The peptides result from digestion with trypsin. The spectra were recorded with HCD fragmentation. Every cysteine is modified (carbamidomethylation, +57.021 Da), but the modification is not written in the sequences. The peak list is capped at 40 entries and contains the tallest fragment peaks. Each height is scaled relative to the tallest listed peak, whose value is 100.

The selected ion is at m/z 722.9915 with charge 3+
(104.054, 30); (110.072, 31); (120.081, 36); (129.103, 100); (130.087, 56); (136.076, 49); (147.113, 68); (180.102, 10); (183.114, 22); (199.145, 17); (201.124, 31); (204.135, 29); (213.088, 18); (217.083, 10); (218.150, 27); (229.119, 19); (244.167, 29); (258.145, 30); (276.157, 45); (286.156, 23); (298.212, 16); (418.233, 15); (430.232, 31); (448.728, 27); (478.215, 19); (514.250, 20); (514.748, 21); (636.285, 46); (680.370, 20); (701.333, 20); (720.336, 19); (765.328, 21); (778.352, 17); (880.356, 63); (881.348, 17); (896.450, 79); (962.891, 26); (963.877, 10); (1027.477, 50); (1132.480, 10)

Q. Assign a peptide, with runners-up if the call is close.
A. TPRIPDSEMLM[+15.9949]DEGTSDEK [99%]

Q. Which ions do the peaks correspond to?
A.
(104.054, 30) M immonium; (110.072, 31) unknown; (120.081, 36) unknown; (129.103, 100) y1-H2O; (130.087, 56) y1-NH3; (136.076, 49) unknown; (147.113, 68) y1; (180.102, 10) unknown; (183.114, 22) unknown; (199.145, 17) unknown; (201.124, 31) unknown; (204.135, 29) unknown; (213.088, 18) internal PD; (217.083, 10) internal SE; (218.150, 27) unknown; (229.119, 19) unknown; (244.167, 29) unknown; (258.145, 30) y2-H2O; (276.157, 45) y2; (286.156, 23) unknown; (298.212, 16) unknown; (418.233, 15) unknown; (430.232, 31) unknown; (448.728, 27) b8++; (478.215, 19) y4; (514.250, 20) b9++; (514.748, 21) b9++ iso1; (636.285, 46) y6; (680.370, 20) b6; (701.333, 20) unknown; (720.336, 19) unknown; (765.328, 21) y7; (778.352, 17) unknown; (880.356, 63) y8; (881.348, 17) unknown; (896.450, 79) b8; (962.891, 26) unknown; (963.877, 10) unknown; (1027.477, 50) unknown; (1132.480, 10) unknown

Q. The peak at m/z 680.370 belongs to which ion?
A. What appears at m/z 680.370 is b6, namely the first 6 residues (TPRIPD), charge 1+.

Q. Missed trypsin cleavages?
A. Missed after R3; count 1.

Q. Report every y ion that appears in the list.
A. y1, y2, y4, y6, y7 and y8.

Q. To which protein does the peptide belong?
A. Soluble lamin-associated protein of 75 kDa (FAM169A, Q9Y6X4), residues 489 to 507.